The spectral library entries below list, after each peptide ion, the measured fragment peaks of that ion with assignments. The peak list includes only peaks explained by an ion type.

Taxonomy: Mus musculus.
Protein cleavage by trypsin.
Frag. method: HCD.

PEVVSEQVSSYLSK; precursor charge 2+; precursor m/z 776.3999
(129.102, 13) [y1-H2O]|(130.086, 6) [y1-NH3]|(136.076, 14) [immonium Y]|(147.113, 10) [y1]|(199.108, 35) [a2]|(201.123, 9) [int. LS]|(227.103, 100) [b2]|(234.144, 17) [y2]|(326.171, 79) [b3]|(345.140, 5) [int. SEQ]
(347.230, 8) [y3]|(397.243, 11) [a4]|(425.242, 17) [b4]|(510.293, 7) [y4]|(597.319, 10) [y5]|(684.355, 18) [y6]|(769.370, 5) [b7]|(783.417, 12) [y7]|(911.477, 10) [y8]|(1040.512, 6) [y9]
(1127.556, 46) [y10]|(1226.627, 27) [y11]|(1325.691, 15) [y12]|(1454.724, 7) [y13]
Chance of being right: 99%